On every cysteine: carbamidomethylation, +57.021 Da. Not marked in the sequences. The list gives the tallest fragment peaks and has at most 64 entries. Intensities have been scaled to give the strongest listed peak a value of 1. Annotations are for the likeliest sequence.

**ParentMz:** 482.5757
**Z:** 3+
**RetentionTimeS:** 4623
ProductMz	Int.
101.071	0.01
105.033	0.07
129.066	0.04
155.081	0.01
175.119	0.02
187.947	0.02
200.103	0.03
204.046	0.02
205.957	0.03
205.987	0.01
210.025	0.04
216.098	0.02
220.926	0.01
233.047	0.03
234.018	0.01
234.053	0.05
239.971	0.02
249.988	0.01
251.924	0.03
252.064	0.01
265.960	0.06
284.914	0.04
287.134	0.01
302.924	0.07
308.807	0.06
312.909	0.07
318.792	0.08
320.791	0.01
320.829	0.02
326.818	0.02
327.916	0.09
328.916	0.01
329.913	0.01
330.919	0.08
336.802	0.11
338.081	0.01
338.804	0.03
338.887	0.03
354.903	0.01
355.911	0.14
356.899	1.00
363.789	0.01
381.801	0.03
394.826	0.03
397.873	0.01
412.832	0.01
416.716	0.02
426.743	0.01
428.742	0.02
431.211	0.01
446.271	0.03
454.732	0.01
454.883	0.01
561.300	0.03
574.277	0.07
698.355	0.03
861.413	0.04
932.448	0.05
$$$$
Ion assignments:
- 175.119: y(1)
- 446.271: y(4)
- 561.300: y(5)
- 698.355: y(6)
- 861.413: y(7)
- 431.211: y(7)^2
- 932.448: y(8)
- 574.277: y(10)^2
- 129.066: b(2)
- 200.103: b(3)
- 101.071: a(2)
Assignment: AGAVSQAYHDLASR (probable)
Monoisotopic mass: 1444.7059 Da; Mass error: -0.4 ppm; Bonds covered: 9 of 13; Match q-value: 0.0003

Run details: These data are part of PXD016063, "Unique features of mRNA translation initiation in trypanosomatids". The study's record names Leishmania tarentolae and Trypanosoma cruzi strain CL Brener. The study determines the cryo-EM structure of the 43S pre-initiation complex from Trypanosoma cruzi and compares features with mammals. Mass spectrometry identified the protein composition of purified initiation complexes, including a kinetoplastid-specific DDX60-like helicase. Proteins precipitated with ammonium acetate in methanol, trypsin digested, analysed by nanoLC-MS/MS on a Q Exactive Plus with EASY-nLC 1000. Cleavage enzyme: trypsin.